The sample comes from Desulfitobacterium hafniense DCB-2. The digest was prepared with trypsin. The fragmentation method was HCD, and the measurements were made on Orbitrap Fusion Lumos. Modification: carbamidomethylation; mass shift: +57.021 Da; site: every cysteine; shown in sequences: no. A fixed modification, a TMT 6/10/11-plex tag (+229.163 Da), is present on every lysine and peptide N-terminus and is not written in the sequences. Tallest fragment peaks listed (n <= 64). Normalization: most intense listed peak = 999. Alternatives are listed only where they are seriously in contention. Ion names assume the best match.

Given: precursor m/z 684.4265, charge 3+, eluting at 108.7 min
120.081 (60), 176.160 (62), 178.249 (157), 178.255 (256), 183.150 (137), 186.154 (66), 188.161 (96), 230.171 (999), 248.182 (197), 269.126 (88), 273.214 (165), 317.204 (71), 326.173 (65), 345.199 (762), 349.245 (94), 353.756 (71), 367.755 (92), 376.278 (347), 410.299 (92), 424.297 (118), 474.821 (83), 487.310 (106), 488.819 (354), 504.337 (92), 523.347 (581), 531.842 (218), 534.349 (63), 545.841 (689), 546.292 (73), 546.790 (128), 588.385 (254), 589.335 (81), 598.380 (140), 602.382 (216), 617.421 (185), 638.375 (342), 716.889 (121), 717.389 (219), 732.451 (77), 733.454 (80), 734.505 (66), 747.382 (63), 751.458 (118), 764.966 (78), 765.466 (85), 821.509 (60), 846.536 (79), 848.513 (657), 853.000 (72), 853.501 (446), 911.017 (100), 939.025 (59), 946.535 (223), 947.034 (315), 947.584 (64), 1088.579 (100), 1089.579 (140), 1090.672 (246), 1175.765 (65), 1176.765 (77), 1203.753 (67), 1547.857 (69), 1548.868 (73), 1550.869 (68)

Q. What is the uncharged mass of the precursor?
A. Taking the proton mass 1.00728 off the m/z and then multiplying by 3 gives 2050.258 Da.

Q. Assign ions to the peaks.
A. 376.278 is y1 +K, 523.347 is y2 +F, 638.375 is y3 +D, 751.458 is y4 +I, 848.513 is y5 +P, 734.505 is b2 +FK, 367.755 is b2(2+), 424.297 is b3(2+) +L, 488.819 is b4(2+) +E, 1090.672 is b5 +N, 545.841 is b5(2+), 1203.753 is b6 +L, 602.382 is b6(2+), 764.966 is b9(2+) +PID, 733.454 is y4-H2O, 349.245 is a1, 1175.765 is a6, 326.173 is internal-PID, 120.081 is imm F, 230.171 is tag ion, 765.466 is b9(2+) M+1, 1176.765 is a6 M+1

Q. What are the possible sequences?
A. FKLENLPIDFK
Probability: 99%
Competing matches: nothing close

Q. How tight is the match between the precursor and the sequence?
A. Calculation gives m/z 684.4218, hence an error of +6.9 ppm.

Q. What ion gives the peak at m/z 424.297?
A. m/z: 424.297 | Ion: b3(2+) | Description: the first 3 residues (FKL), charge 2+

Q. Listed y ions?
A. y1, y2, y3, y4 and y5.

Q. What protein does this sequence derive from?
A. D-isomer specific 2-hydroxyacid dehydrogenase NAD-binding (Dhaf_2079, B8FRX8), residues 179 to 189.